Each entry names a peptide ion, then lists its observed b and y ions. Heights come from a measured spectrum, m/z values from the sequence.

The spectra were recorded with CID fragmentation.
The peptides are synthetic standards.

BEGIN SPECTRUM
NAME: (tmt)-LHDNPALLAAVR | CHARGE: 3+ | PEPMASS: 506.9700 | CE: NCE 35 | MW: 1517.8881
439.240 1.00 [b6^2+]
495.782 0.76 [b7^2+]
642.430 0.71 [y6]
355.195 0.70 [b4^2+]
529.346 0.69 [y5]
416.262 0.53 [y4]
403.722 0.49 [b5^2+]
672.896 0.39 [b11^2+]
405.763 0.30 [y8^2+]
709.383 0.29 [b4]
552.324 0.22 [b8^2+]
810.520 0.22 [y8]
587.843 0.17 [b9^2+]
345.224 0.16 [y3]
623.361 0.13 [b10^2+]
175.119 0.09 [y1]
595.340 0.09 [b3]
713.467 0.09 [y7]
298.174 0.07 [b3^2+]
480.313 0.06 [b2]
274.187 0.05 [y2]
462.785 0.04 [y9^2+]
588.828 0.03 [y11^2+]
240.660 0.02 [b2^2+]
343.254 0.02 [b1]
924.562 0.02 [y9]
321.719 0.01 [y6^2+]
877.473 0.01 [b6]
990.557 0.01 [b7]
END SPECTRUM

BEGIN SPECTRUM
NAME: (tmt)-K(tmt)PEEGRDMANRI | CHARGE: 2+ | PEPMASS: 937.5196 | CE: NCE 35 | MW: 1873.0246
604.324 1.00 [y5]
1270.716 0.98 [b7]
871.972 0.89 [b11^2+]
587.428 0.56 [b1]
813.523 0.39 [b3]
719.350 0.26 [y6]
793.922 0.19 [b10^2+]
1061.516 0.14 [y9]
1287.611 0.14 [y11]
1155.689 0.12 [b6]
644.309 0.10 [y11^2+]
875.452 0.08 [y7]
473.283 0.07 [y4]
701.382 0.07 [b8^2+]
578.348 0.05 [b6^2+]
942.566 0.05 [b4]
684.481 0.04 [b2]
1586.836 0.04 [b10]
999.588 0.02 [b5]
1401.756 0.02 [b8]
1472.793 0.01 [b9]
END SPECTRUM

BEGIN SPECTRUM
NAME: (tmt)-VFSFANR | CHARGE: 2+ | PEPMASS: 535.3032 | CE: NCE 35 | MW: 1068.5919
741.368 1.00 [y6]
781.445 0.54 [b5]
710.407 0.48 [b4]
895.488 0.48 [b6]
329.239 0.46 [b1]
563.339 0.25 [b3]
594.299 0.22 [y5]
476.307 0.21 [b2]
175.119 0.19 [y1]
507.267 0.12 [y4]
360.199 0.04 [y3]
254.137 0.02 [y4^2+]
289.162 0.01 [y2]
END SPECTRUM

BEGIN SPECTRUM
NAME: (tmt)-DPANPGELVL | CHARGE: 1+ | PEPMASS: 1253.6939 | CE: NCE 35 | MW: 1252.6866
1122.599 1.00 [b9]
1023.531 0.87 [b8]
627.371 0.83 [y6]
910.447 0.71 [b7]
909.504 0.24 [y9]
513.287 0.09 [b3]
781.404 0.08 [b6]
724.383 0.05 [b5]
442.250 0.02 [b2]
741.414 0.02 [y7]
END SPECTRUM

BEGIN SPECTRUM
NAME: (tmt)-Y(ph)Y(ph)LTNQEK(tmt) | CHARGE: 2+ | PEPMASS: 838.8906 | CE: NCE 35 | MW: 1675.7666
829.314 1.00 [b3]
376.276 0.73 [y1]
1301.505 0.57 [b7]
747.420 0.45 [y4]
505.318 0.43 [y2]
1044.404 0.41 [b5]
633.377 0.40 [y3]
1172.463 0.32 [b6]
848.468 0.30 [y5]
1204.581 0.23 [y7]
473.200 0.20 [b1]
961.552 0.20 [y6]
716.230 0.18 [b2]
930.361 0.13 [b4]
END SPECTRUM

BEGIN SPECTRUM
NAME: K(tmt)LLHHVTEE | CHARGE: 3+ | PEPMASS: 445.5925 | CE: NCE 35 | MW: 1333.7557
594.359 1.00 [b8^2+]
429.779 0.77 [b5^2+]
529.837 0.52 [b7^2+]
479.313 0.38 [b6^2+]
432.714 0.17 [y7^2+]
148.060 0.12 [y1]
471.349 0.09 [b2]
277.103 0.05 [y2]
378.151 0.05 [y3]
584.433 0.04 [b3]
751.337 0.04 [y6]
361.250 0.03 [b4^2+]
376.172 0.03 [y6^2+]
477.219 0.03 [y4]
489.256 0.02 [y8^2+]
721.492 0.02 [b4]
614.278 0.01 [y5]
END SPECTRUM

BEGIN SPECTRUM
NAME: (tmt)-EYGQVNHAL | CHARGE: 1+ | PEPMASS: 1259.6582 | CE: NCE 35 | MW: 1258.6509
1057.526 1.00 [b7]
1128.564 0.99 [b8]
920.468 0.66 [b6]
707.356 0.47 [b4]
806.425 0.47 [b5]
901.453 0.25 [y8]
579.298 0.07 [b3]
738.389 0.07 [y7]
522.276 0.05 [b2]
681.368 0.02 [y6]
359.213 0.01 [b1]
END SPECTRUM

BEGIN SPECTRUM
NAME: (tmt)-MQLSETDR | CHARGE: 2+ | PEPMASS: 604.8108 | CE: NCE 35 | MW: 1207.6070
1034.503 1.00 [b7]
818.428 0.53 [b5]
848.411 0.44 [y7]
391.194 0.35 [y3]
489.269 0.33 [b2]
361.211 0.28 [b1]
175.119 0.20 [y1]
720.352 0.19 [y6]
689.385 0.16 [b4]
919.476 0.12 [b6]
520.236 0.06 [y4]
290.146 0.02 [y2]
END SPECTRUM

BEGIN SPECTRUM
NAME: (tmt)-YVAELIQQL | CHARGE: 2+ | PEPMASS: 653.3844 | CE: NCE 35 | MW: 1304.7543
918.550 1.00 [b6]
1046.608 0.44 [b7]
805.466 0.30 [b5]
388.219 0.22 [y3]
260.160 0.13 [y2]
692.382 0.11 [b4]
501.303 0.08 [y4]
614.387 0.07 [y5]
563.339 0.05 [b3]
492.302 0.04 [b2]
743.430 0.03 [y6]
814.467 0.03 [y7]
393.234 0.01 [b1]
END SPECTRUM

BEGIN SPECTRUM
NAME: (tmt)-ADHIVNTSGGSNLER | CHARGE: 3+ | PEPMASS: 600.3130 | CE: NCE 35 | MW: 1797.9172
553.293 1.00 [b3]
732.363 0.67 [y7]
383.226 0.66 [b5^2+]
333.692 0.60 [b4^2+]
819.396 0.57 [y8]
1034.486 0.49 [y10]
440.248 0.46 [b6^2+]
666.377 0.40 [b4]
490.772 0.34 [b7^2+]
920.443 0.29 [y9]
765.446 0.23 [b5]
277.150 0.20 [b3^2+]
675.342 0.19 [y6]
416.234 0.17 [b2]
534.288 0.17 [b8^2+]
1133.555 0.14 [y11]
812.910 0.11 [b14^2+]
567.281 0.08 [y11^2+]
618.321 0.07 [y5]
748.389 0.07 [b13^2+]
417.246 0.05 [y3]
517.747 0.05 [y10^2+]
531.289 0.05 [y4]
691.847 0.05 [b12^2+]
460.725 0.04 [y9^2+]
562.799 0.04 [b9^2+]
634.825 0.04 [b11^2+]
879.489 0.04 [b6]
304.162 0.03 [y2]
623.823 0.02 [y12^2+]
749.866 0.02 [y14^2+]
175.119 0.01 [y1]
410.201 0.01 [y8^2+]
END SPECTRUM

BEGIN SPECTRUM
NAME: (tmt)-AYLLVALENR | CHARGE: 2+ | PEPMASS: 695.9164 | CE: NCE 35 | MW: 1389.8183
577.355 1.00 [b3]
789.507 0.87 [b5]
860.544 0.80 [b6]
289.162 0.61 [y2]
1102.671 0.60 [b8]
602.326 0.52 [y5]
814.478 0.50 [y7]
464.271 0.48 [b2]
1090.625 0.45 [y9]
927.562 0.44 [y8]
973.628 0.39 [b7]
301.207 0.31 [b1]
531.289 0.18 [y4]
545.816 0.13 [y9^2+]
1216.714 0.12 [b9]
701.394 0.11 [y6]
690.439 0.09 [b4]
418.204 0.05 [y3]
407.743 0.02 [y7^2+]
END SPECTRUM

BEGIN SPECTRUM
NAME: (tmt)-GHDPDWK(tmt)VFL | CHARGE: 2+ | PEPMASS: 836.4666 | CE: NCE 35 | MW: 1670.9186
539.278 1.00 [b3]
1133.656 0.89 [y7]
751.357 0.86 [b5]
921.576 0.60 [y5]
770.919 0.57 [b9^2+]
697.385 0.23 [b8^2+]
647.851 0.12 [b7^2+]
735.497 0.08 [y4]
424.251 0.06 [b2]
1248.683 0.06 [y8]
287.192 0.03 [b1]
636.330 0.03 [b4]
693.374 0.03 [y9^2+]
937.437 0.02 [b6]
1385.741 0.02 [y9]
END SPECTRUM

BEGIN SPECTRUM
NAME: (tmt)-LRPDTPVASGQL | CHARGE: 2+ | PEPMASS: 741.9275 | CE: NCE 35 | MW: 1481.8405
676.380 1.00 [b11^2+]
711.435 0.70 [b4]
772.420 0.20 [y8]
540.324 0.17 [b8^2+]
612.351 0.15 [b10^2+]
1079.641 0.15 [b8]
1008.604 0.14 [b7]
671.372 0.12 [y7]
583.840 0.10 [b9^2+]
504.806 0.09 [b7^2+]
812.483 0.09 [b5]
1223.695 0.07 [b10]
499.355 0.05 [b2]
1166.673 0.05 [b9]
475.251 0.04 [y5]
984.500 0.04 [y10]
1140.601 0.04 [y11]
343.254 0.03 [b1]
570.804 0.03 [y11^2+]
596.408 0.02 [b3]
404.214 0.01 [y4]
455.271 0.01 [b6^2+]
END SPECTRUM